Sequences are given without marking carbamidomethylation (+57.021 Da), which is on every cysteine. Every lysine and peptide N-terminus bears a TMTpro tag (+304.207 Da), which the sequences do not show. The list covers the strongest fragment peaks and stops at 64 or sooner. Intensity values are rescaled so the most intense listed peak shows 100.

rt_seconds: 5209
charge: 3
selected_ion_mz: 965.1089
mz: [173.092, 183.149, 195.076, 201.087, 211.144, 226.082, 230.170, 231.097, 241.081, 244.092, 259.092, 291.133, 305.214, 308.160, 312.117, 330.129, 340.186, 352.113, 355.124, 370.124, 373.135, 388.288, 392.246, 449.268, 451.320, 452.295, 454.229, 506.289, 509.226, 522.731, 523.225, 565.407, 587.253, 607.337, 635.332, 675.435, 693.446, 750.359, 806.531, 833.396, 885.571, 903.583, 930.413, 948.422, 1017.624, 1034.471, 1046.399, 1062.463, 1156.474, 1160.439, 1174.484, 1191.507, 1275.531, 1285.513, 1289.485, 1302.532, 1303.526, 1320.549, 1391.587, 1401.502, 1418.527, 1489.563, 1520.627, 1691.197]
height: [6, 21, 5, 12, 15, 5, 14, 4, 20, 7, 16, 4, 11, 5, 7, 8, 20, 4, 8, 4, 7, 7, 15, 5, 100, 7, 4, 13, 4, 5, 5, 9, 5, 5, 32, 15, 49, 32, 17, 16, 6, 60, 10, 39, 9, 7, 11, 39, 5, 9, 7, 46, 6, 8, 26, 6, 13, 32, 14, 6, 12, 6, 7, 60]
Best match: SGGEDT[Phospho]DNEEAEEENPLEIK
Est. probability: 99%
Monoisotopic mass: 2892.3047 Da | Intensity explained: 81% | Bonds covered: 15 of 19 | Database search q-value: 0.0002 | Species: Mus musculus | Observed mass: 2892.305 Da | Order not fixed by the main ion series: T6-D7, E18-I19
Fragment annotation:
| m/z | ion |
|---|---|
| 173.092 | int(EA-28) |
| 183.149 | int(PL-28) |
| 201.087 | int(EA) |
| 211.144 | int(PL) |
| 226.082 | int(NE-18) |
| 231.097 | int(EE-28) |
| 241.081 | int(EE-18) |
| 244.092 | int(NE) |
| 259.092 | int(EE) |
| 305.214 | whole tag |
| 312.117 | int(EEA-18) |
| 330.129 | int(EEA) |
| 340.186 | int(PLE) |
| 355.124 | int(NEE-18) |
| 373.135 | int(NEE) |
| 392.246 | b1 |
| 449.268 | b2 |
| 451.320 | y1 |
| 452.295 | y5^2 |
| 454.229 | int(ENPL) |
| 506.289 | b3 |
| 607.337 | a4 |
| 635.332 | b4 |
| 675.435 | y3-18 |
| 693.446 | y3 |
| 750.359 | b5 |
| 806.531 | y4 |
| 833.396 | b6-98 |
| 885.571 | y5-18 |
| 903.583 | y5 |
| 948.422 | b7-98 |
| 1017.624 | y6 |
| 1046.399 | b7 |
| 1062.463 | b8-98 |
| 1160.439 | b8 |
| 1191.507 | b9-98 |
| 1289.485 | b9 |
| 1320.549 | b10-98 |
| 1391.587 | b11-98 |
| 1401.502 | b10-17 |
| 1418.527 | b10 |
| 1489.563 | b11 |
| 1520.627 | b12-98 |

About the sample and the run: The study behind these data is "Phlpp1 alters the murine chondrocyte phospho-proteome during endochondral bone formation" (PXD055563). The sample is from Mus musculus. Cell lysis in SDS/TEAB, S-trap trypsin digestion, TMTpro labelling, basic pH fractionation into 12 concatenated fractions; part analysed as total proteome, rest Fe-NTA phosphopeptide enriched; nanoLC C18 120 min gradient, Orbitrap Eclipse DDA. Sample conditions: material: chondrocytes; extract: phosphopeptide enriched (Fe-NTA); fraction: 04. Cleaved with trypsin.